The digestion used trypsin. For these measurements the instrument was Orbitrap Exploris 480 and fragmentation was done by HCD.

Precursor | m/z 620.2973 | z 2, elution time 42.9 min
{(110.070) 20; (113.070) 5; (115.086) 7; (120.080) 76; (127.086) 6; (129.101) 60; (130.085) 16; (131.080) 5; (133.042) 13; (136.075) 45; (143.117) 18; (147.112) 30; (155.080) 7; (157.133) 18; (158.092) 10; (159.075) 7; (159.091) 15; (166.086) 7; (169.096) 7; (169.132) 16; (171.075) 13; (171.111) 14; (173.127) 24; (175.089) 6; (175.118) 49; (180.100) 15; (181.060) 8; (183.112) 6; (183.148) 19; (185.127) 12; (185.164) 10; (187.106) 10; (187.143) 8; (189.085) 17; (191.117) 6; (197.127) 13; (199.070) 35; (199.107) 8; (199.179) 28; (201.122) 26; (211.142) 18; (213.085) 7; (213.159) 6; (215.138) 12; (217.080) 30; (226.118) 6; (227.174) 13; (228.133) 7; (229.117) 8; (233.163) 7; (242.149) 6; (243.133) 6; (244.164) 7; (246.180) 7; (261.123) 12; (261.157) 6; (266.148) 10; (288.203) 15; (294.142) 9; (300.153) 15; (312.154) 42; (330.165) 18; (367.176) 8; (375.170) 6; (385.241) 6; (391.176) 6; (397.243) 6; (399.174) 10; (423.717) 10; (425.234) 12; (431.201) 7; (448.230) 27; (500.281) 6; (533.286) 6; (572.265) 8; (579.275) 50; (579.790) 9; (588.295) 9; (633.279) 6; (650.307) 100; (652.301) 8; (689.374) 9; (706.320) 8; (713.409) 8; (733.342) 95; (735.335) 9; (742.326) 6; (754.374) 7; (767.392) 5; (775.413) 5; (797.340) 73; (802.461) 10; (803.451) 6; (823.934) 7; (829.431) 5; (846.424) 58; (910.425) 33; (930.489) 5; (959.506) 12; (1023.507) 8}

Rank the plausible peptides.
- ESLLM[Oxidation]AMC[Carbamidomethyl]IR	99%

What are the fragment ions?
133.04 (imm. C(cam)), 158.09 (y1-NH3), 175.12 (y1), 189.09 (a2), 199.07 (b2-H2O), 217.08 (b2), 288.20 (y2), 312.15 (b3-H2O), 330.17 (b3), 367.18 (y6-CH4SO^2), 399.17 (y6^2), 425.23 (b4-H2O), 431.20 (y3-NH3), 448.23 (y3), 579.28 (y4), 588.30 (parent-CH4SO^2), 633.28 (y5-NH3), 650.31 (y5), 733.34 (y6-CH4SO), 797.34 (y6), 846.42 (y7-CH4SO), 910.43 (y7), 959.51 (y8-CH4SO), 1023.51 (y8)

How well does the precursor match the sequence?
With a calculated m/z of 620.2983, the error comes to -1.7 ppm.

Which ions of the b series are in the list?
b2 and b3.

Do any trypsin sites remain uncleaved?
None were missed.

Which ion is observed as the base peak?
The m/z 650.307 peak is y5, meaning the last 5 residues (AMCIR), charge 1+.